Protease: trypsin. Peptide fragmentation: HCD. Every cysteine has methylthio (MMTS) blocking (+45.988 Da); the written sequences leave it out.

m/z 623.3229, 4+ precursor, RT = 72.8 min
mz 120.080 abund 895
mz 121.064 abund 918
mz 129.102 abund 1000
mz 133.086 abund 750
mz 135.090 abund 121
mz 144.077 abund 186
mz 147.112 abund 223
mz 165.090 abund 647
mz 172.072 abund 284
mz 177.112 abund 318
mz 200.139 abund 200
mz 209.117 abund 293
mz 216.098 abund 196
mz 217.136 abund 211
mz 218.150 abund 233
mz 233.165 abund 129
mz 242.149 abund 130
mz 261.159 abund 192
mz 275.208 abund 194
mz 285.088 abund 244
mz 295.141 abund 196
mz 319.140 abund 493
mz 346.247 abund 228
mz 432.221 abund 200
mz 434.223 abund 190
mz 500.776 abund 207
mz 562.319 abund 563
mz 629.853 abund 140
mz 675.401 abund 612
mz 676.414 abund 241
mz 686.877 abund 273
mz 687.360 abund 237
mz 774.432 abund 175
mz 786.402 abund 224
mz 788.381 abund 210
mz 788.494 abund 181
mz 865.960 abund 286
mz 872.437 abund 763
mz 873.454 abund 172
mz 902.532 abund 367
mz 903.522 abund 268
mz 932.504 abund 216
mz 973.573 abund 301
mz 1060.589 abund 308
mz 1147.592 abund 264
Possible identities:
#1 NGFIQSLKDDPSQSANLLSEAKK | secure
Molecular formula: C107H176N30O38
Calculated monoisotopic mass: 2489.2762 Da
Mass error: -5.5 ppm
Share of listed intensity explained: 45%
Backbone bonds with an ion: 14 of 22
Order not shown by the fragments: N1-G2, Q5-L7, K8-D10, P11-Q13, S19-E20
Assignments:
mz 120.080 abund 895 "Imm-F"
mz 121.064 abund 918 "n/a"
mz 129.102 abund 1000 "y1-H2O"
mz 133.086 abund 750 "n/a"
mz 135.090 abund 121 "n/a"
mz 144.077 abund 186 "a2"
mz 147.112 abund 223 "y1"
mz 165.090 abund 647 "n/a"
mz 172.072 abund 284 "b2"
mz 177.112 abund 318 "n/a"
mz 200.139 abund 200 "n/a"
mz 209.117 abund 293 "n/a"
mz 216.098 abund 196 "n/a"
mz 217.136 abund 211 "n/a"
mz 218.150 abund 233 "n/a"
mz 233.165 abund 129 "n/a"
mz 242.149 abund 130 "n/a"
mz 261.159 abund 192 "n/a"
mz 275.208 abund 194 "y2"
mz 285.088 abund 244 "n/a"
mz 295.141 abund 196 "n/a"
mz 319.140 abund 493 "b3"
mz 346.247 abund 228 "y3"
mz 432.221 abund 200 "b4"
mz 434.223 abund 190 "n/a"
mz 500.776 abund 207 "n/a"
mz 562.319 abund 563 "y5"
mz 629.853 abund 140 "n/a"
mz 675.401 abund 612 "y6"
mz 676.414 abund 241 "n/a"
mz 686.877 abund 273 "y13(2+)"
mz 687.360 abund 237 "n/a"
mz 774.432 abund 175 "n/a"
mz 786.402 abund 224 "n/a"
mz 788.381 abund 210 "n/a"
mz 788.494 abund 181 "y7"
mz 865.960 abund 286 "y16(2+)"
mz 872.437 abund 763 "n/a"
mz 873.454 abund 172 "n/a"
mz 902.532 abund 367 "y8"
mz 903.522 abund 268 "n/a"
mz 932.504 abund 216 "n/a"
mz 973.573 abund 301 "y9"
mz 1060.589 abund 308 "y10"
mz 1147.592 abund 264 "n/a"